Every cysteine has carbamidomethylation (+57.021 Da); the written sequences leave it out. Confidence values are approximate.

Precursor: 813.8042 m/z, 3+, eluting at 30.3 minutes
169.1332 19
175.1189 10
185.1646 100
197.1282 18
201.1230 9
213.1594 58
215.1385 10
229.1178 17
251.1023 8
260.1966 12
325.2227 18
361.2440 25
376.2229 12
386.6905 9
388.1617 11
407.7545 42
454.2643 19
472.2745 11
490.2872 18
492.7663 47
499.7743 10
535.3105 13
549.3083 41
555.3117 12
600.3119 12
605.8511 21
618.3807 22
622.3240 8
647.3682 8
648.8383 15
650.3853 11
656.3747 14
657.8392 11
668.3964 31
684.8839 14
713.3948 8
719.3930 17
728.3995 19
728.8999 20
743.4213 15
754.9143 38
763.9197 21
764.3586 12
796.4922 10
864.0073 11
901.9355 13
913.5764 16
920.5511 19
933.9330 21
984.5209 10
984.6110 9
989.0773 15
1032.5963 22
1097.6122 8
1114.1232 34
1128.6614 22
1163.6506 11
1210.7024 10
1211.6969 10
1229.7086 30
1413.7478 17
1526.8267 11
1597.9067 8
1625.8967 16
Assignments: VP-CO internal at 169.1332, a2 at 185.1646, VP internal at 197.1282, ID-CO internal at 201.1230, b2 at 213.1594, IT internal at 215.1385, ID internal at 229.1178, YS internal at 251.1023, y2 at 260.1966, PVK internal at 325.2227, y3 at 361.2440, b3 at 376.2229, YSH internal at 388.1617, y7++ at 407.7545, PVKE internal at 454.2643, y4-H2O at 472.2745, y4 at 490.2872, b8++ at 492.7663, b9++ at 549.3083, PVKET internal at 555.3117, b5 at 600.3119, b10++ at 605.8511, y5 at 618.3807, b11-H2O++ at 647.3682, b11++ at 656.3747, PVKETL internal at 668.3964, b12++ at 684.8839, b6 at 713.3948, b13-H2O++ at 719.3930, b13++ at 728.3995, b13++ isotope at 728.8999, b14-H2O++ at 754.9143, b14++ at 763.9197, y7-H2O at 796.4922, y16++ at 864.0073, y8 at 913.5764, y17++ at 920.5511, b8 at 984.5209, y9 at 984.6110, y18++ at 989.0773, y19++ at 1032.5963, b9 at 1097.6122, y20++ at 1114.1232, y11 at 1128.6614, y21++ at 1163.6506, b10 at 1210.7024, y12-H2O at 1211.6969, y12 at 1229.7086, b14 at 1526.8267, a15 at 1597.9067, b15 at 1625.8967
Suggested sequence: LVYSHIDRIITGSAVPVKETLK
Confidence: 99%
Also possible: none in contention
Modified residues: none
Elemental formula: C111H187N29O32
Calculated monoisotopic mass: 2438.3897 Da
Precursor mass error: +0.4 ppm
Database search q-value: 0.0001
Organism: Roseburia intestinalis
Order not shown by the fragments: D7-R8, P16-V17, L21-K22

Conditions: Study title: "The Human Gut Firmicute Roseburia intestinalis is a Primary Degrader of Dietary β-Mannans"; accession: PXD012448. Sample origin: Roseburia intestinalis L1-82. The sample was digested using trypsin. Acquisition details: instrument Q Exactive, fragmentation HCD.